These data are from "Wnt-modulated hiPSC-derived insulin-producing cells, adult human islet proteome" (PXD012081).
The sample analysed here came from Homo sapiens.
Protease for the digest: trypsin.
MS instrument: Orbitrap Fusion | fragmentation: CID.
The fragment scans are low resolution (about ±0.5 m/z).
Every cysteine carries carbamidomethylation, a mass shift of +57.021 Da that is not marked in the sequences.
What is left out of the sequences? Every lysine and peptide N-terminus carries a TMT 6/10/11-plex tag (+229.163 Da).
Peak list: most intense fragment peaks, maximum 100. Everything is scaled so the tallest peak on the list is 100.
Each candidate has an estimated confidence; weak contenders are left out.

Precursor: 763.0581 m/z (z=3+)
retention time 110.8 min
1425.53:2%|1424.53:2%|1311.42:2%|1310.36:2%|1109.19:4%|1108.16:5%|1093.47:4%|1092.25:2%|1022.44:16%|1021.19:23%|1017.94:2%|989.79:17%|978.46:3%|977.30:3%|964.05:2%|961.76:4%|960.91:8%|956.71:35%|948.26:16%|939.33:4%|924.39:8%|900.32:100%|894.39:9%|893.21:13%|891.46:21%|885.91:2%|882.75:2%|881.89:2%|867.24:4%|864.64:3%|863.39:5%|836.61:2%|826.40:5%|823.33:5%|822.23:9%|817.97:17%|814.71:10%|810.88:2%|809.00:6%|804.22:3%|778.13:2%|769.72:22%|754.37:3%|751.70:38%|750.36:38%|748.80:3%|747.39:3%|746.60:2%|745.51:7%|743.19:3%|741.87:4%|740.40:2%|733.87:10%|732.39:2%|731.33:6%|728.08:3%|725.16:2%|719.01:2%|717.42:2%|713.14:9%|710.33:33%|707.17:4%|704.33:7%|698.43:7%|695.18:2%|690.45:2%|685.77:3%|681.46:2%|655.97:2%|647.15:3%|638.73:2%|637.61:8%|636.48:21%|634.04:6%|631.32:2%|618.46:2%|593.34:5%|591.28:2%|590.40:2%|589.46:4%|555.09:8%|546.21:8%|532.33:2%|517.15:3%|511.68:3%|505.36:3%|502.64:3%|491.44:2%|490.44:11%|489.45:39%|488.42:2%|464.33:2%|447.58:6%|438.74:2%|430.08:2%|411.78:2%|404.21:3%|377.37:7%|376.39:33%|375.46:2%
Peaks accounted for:
* 376.39 = y1 +K
* 636.48 = y3 +FL
* 750.36 = y4 +N
* 863.39 = y5 +I
* 733.87 = y11^2
* 464.33 = b2 +SF
* 593.34 = b3 +E
* 707.17 = b4 +N
* 822.23 = b5 +D
* 893.21 = b6 +A
* 1021.19 = b7 +Q
* 555.09 = b8^2 +S
* 1424.53 = b11 +SDN
* 713.14 = b11^2
* 769.72 = b12^2 +I
* 826.40 = b13^2 +N
* 900.32 = b14^2 +F
* 956.71 = b15^2 +L
* 489.45 = y2 or y6^2
* 377.37 = y1 M+1
* 637.61 = y3 M+1
* 823.33 = b5 M+1
* 894.39 = b6 M+1
* 1425.53 = b11 M+1
Rank 1: SFENDAQSSDNINFLK (very strong, 99%)
Chemical formula: C94[13C]8H157N23[15N]2O34
Monoisotopic mass: 2286.1534 Da
Error: -0.4 ppm
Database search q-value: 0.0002
Protein match: Phosphatidylinositol 3,4,5-trisphosphate 5-phosphatase 2 (INPPL1, O15357)
Position in protein: 780-795
Taxon: Homo sapiens
Observed mass: 2286.152 Da
Order not fixed by the main ion series: S1-F2, S9-N11